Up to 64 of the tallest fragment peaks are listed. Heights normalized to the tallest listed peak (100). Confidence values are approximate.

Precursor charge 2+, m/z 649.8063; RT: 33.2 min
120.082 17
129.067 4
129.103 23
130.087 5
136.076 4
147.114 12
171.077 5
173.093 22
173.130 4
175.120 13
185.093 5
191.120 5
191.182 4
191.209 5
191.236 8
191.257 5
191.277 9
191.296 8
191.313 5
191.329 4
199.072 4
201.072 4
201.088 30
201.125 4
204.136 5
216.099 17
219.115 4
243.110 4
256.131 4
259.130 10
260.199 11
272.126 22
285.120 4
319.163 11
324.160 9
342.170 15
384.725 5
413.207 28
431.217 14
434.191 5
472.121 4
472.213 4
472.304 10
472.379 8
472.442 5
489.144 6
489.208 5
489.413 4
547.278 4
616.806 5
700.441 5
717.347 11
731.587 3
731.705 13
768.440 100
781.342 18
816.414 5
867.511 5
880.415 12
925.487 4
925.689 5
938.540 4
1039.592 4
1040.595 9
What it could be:
- AEAFVSM(ox)IDN(deam)GK (prob. 99%)
Mods: oxidation on M7 and deamidation on N10 | Explained intensity: 32% | Cleavages seen: 9 of 11 | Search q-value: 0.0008 | Source protein: Structure-specific endonuclease subunit EME1 (EME1, Q96AY2) | Species: Homo sapiens | Measured neutral mass: 1297.598 Da | Residues the ladder does not order: A1-E2, S6-M7
Peak identities: 120.082 is imm(F), 129.103 is y(1)-H2O, 130.087 is y(1)-NH3, 147.114 is y(1), 173.093 is a(2), 201.088 is b(2), 204.136 is y(2), 272.126 is b(3), 319.163 is y(3), 434.191 is y(4), 547.278 is y(5), 717.347 is y(7)-CH4SO, 781.342 is y(7), 816.414 is y(8)-CH4SO, 880.415 is y(8)

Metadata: Sample source (organism): Homo sapiens. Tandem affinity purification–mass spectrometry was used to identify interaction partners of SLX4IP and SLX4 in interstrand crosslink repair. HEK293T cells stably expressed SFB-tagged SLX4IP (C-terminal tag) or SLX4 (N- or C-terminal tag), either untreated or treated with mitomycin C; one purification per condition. The sample: strain: HEK293T; material: cells; treatment: untreated; extract: tandem affinity purification (streptavidin and S-protein beads). Protein digestion was performed with trypsin. Acquisition: HCD on Q Exactive.